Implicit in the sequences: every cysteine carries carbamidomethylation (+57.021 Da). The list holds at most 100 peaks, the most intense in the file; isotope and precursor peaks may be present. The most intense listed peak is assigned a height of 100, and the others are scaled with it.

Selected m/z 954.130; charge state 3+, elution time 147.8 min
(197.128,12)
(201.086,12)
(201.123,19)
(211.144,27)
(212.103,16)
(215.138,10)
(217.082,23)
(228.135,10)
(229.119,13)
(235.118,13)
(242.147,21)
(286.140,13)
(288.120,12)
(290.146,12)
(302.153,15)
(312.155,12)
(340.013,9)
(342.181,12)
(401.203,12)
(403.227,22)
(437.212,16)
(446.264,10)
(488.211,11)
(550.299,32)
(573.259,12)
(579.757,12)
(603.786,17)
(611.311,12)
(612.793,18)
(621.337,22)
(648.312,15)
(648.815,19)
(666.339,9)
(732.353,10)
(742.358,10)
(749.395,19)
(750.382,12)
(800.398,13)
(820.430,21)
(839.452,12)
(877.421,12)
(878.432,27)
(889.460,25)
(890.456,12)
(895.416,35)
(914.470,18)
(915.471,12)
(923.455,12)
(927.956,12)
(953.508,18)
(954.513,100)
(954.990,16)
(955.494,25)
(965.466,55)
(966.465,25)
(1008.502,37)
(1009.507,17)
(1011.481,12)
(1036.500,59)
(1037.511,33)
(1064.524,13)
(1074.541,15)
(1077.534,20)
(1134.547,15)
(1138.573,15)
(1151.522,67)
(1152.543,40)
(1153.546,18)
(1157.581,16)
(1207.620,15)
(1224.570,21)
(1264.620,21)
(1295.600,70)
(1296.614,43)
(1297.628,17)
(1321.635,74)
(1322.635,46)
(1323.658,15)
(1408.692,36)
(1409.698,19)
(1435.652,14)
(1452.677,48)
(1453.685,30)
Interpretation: AVEHIN(+0.98)TEISEAIMGLDASEQAFLDR
Confidence: 95%
Bond coverage: 17 of 25; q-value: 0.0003; Taxon: Cupriavidus metallidurans; Precursor neutral mass: 2859.368 Da; Order not fixed by the main ion series: A1-H4, N6-E8, S10-E11, A22-F23, D25-R26
Explained peaks: int(EA) 201.086, int(IS) 201.123, int(N(+0.98)T) 217.082, int(VE) 229.119, int(GLD) 286.140, int(SEA) 288.120, y2 290.146, int(IMG) 302.153, int(ISEA) 401.203, y3 403.227, b4 437.212, b5 550.299, b11-H2O 2+ 603.786, b11 2+ 612.793, y5 621.337, b12 2+ 648.312, b12 2+ M+1 648.815, y6-NH3 732.353, y6 749.395, b8-H2O 877.421, y7 878.432, b8 895.416, y8 965.466, y8 M+1 966.465, b9 1008.502, b9 M+1 1009.507, y9 1036.500, y9 M+1 1037.511, b10-H2O 1077.534, y10 1151.522, b11 1224.570, y11 1264.620, b12 1295.600, b12 M+1 1296.614, b12 M+2 1297.628, y12 1321.635, y12 M+1 1322.635, b13 1408.692, b13 M+1 1409.698, y13-NH3 1435.652, y13 1452.677, y13 M+1 1453.685

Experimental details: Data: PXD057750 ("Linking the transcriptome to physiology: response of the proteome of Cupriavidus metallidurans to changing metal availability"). The sample under study is from Cupriavidus metallidurans CH34. Experimental condition: medium: Tris-buffered mineral salt medium with sodium gluconate. Peptides were produced with trypsin as the protease. How were the spectra acquired? On Orbitrap Exploris 480, using HCD.